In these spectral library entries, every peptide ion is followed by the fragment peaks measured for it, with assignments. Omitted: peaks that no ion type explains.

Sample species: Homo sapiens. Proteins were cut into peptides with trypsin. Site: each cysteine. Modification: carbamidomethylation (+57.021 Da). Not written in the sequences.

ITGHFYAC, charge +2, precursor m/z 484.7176
250.085 22 y2
296.136 53 internal-TGH
381.224 38 a4
409.220 47 b4
528.295 18 a5
556.293 19 b5
691.358 27 a6
719.350 84 b6
754.304 14 y6
762.391 38 a7
790.384 62 b7
855.348 100 y7
Estimated probability: 99%

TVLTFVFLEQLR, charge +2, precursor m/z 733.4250
201.122 4 b2
314.209 15 b3
362.207 10 internal-LTF
397.246 12 b4-H2O
415.253 4 b4
416.263 15 y3
461.277 3 internal-VLTF
526.304 14 y8++
544.311 12 b5-H2O
545.304 38 y4
624.360 6 y10-H2O++
633.395 4 a6
643.384 11 b6-H2O
658.389 44 y5
661.391 4 b6
724.412 6 parent-H2O++
805.459 100 y6
904.527 81 y7
1051.598 71 y8
1152.643 73 y9
1265.726 46 y10
Estimated probability: 99%